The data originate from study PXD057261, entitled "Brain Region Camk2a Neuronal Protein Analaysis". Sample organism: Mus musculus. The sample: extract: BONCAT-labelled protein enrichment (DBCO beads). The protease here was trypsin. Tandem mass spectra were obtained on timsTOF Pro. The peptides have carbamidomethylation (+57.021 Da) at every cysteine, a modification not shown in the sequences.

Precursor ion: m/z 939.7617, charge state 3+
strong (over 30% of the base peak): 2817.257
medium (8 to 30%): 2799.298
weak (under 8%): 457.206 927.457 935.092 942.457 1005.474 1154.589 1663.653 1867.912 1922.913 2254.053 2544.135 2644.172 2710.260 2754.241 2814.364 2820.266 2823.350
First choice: SSVNCP[+15.9949]FSSQDM[+15.9949]KYPSPFFVFGEK (confidence 0.35)
Ion assignments: 1154.589 y10, 1922.913 y16, 1005.474 y17^2, 2544.135 y21, 2817.257 precursor